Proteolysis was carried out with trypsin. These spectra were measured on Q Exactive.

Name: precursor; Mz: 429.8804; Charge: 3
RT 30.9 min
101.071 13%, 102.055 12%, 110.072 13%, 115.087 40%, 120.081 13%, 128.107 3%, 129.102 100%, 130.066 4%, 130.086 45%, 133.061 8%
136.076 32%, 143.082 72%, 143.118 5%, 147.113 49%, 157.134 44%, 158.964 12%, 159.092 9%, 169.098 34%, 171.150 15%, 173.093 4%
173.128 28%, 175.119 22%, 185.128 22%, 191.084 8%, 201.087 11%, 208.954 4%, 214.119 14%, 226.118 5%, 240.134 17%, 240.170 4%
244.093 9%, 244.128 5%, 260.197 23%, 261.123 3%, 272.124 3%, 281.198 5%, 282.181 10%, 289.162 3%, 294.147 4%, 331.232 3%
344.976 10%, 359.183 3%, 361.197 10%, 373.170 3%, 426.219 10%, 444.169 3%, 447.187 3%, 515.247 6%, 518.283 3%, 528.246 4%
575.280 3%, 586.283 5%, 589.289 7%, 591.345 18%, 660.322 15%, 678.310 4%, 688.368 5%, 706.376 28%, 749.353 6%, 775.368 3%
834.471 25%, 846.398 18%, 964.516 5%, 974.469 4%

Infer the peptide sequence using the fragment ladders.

The precursor has m/z 429.8804 and charge 3+, which gives a neutral mass of 1286.619 Da.

y ladder (C-terminus first), start = water + proton (19.018):
y1 175.119: +156.101 = R
y2 289.162: +114.043 = N
y3 426.219: +137.057 = H
y4 589.289: +163.070 = Y
y5 660.322: +71.033 = A
y6 846.398: +186.076 = W
y7 974.469: +128.071 = Q
Last y ion to MH+: 313.16 = an open gap

The steps fix {313.16}QWAYHNR, where a mass stands for residues that they leave open.

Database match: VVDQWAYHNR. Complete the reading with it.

Gap 313.16 -> VVD (313.164)
Calculated mass 1286.616 Da; observed 1286.619 Da.

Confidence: 99%
Annotation: imm(Q) = 101.07, imm(H) = 110.07, imm(Y) = 136.08, imm(W) = 159.09, a_2 = 171.15, y_1 = 175.12, y_2 = 289.16, y_3 = 426.22, y_4 = 589.29, y_5 = 660.32, y_6 = 846.40, y_7 = 974.47